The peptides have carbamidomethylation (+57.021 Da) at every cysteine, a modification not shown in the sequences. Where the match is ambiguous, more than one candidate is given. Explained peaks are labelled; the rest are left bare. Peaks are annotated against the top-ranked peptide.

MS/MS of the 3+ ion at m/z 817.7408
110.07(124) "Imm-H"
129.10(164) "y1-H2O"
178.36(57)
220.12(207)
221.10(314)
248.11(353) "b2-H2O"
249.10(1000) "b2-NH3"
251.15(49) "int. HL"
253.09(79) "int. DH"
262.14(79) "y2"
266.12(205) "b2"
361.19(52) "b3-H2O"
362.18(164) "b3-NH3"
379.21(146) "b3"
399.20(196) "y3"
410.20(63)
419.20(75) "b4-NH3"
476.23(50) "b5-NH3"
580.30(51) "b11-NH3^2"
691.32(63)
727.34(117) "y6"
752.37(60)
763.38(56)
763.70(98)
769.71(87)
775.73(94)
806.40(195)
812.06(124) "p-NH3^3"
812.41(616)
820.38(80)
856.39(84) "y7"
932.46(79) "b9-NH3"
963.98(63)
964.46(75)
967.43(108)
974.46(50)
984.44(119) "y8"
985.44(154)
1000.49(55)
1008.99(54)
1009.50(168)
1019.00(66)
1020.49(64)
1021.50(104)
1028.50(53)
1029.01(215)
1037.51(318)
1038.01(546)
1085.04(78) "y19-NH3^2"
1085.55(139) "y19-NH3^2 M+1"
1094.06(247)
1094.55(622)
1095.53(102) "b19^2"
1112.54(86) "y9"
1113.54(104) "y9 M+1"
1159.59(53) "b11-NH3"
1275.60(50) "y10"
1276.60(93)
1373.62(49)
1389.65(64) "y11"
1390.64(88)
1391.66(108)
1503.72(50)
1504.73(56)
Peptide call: QHLGGSQQLLNYKQEGRDHDK (99%)
Elemental formula: C103H163N35O35; Theoretical neutral mass: 2450.2051 Da; Intensity explained: 42%; Source protein: Semenogelin-2 (SEMG2, Q02383); Observed mass: 2450.201 Da

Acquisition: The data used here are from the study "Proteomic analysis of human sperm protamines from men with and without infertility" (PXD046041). The sample material stems from Homo sapiens. Recorded for this sample: material: sperm; extract: acid-extracted protamines, gel bands of protamine 1 and 2. enzyme=trypsin. Tandem mass spectra were obtained on Orbitrap Fusion Lumos.